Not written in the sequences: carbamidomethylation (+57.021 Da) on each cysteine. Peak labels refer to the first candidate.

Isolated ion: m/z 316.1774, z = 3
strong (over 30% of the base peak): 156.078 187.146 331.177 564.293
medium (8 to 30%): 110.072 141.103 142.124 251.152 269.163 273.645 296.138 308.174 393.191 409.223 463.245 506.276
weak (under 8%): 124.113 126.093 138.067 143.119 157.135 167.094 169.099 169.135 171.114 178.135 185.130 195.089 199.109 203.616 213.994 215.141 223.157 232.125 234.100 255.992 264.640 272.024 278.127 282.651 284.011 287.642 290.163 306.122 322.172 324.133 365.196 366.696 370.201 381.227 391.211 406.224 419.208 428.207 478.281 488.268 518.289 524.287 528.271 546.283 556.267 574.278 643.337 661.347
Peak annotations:
110.072 → Imm-H
138.067 → y1-H2O
141.103 → int(AP-CO)
156.078 → y1
157.135 → int(IA-CO)
167.094 → int(GH-CO)
169.099 → int(AP)
171.114 → int(PT-CO)
185.130 → int(IA)
187.146 → a2
195.089 → int(GH)
199.109 → int(PT)
203.616 → y3++
215.141 → b2
232.125 → y4++
251.152 → y2-H2O
269.163 → y2
273.645 → y5-H2O++
278.127 → int(TGH-H2O)
282.651 → y5++
296.138 → int(TGH)
308.174 → int(GHL)
322.172 → y6-H2O++
331.177 → y6++
366.696 → y7++
393.191 → int(PTGH)
406.224 → y3
409.223 → int(TGHL)
463.245 → y4
506.276 → int(PTGHL)
546.283 → y5-H2O
564.293 → y5
643.337 → y6-H2O
661.347 → y6
Best candidate: TIAPTGHLH
Confidence in the match: 99%
Error: +7.5 ppm; Share of listed intensity explained: 80%; Bond coverage: 7 of 8; Source protein: tRNA (adenine(58)-N(1))-methyltransferase catalytic subunit TRMT61A (TRMT61A, Q96FX7); Protein's organism: Homo sapiens

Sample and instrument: Taxonomy: Homo sapiens. Peptides were fragmented with HCD.